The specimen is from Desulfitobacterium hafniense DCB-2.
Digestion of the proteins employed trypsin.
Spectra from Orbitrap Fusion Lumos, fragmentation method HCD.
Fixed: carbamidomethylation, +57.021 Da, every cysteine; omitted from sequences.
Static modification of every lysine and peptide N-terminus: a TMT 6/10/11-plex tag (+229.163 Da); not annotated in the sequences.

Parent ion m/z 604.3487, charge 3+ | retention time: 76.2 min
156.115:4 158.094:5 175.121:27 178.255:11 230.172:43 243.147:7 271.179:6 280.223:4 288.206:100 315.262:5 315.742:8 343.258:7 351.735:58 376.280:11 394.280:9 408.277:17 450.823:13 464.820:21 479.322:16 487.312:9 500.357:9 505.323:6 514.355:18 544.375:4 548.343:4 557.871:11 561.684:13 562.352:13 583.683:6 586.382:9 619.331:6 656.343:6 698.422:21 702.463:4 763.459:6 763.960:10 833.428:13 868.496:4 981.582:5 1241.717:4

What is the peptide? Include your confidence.
1) KDILVSM[Oxidation]M[Oxidation]DIR: near certain

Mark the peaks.
y1 (175.121), y2 (288.206), b2 (702.463), b2^2+ (351.735), b3^2+ (408.277), b4^2+ (464.820), b5^2+ (514.355), b6^2+ (557.871), y1-NH3 (158.094), y2-NH3 (271.179), cleaved tag (230.172)

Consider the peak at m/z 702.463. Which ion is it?
The ion observed at m/z 702.463 is b2. It represents the first 2 residues (KD), charge 1+.

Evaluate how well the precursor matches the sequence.
Using the theoretical m/z of 604.3439, one obtains an error of +8.0 ppm.

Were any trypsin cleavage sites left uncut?
1 found, after K1.

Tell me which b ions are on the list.
b2, b3, b4, b5 and b6.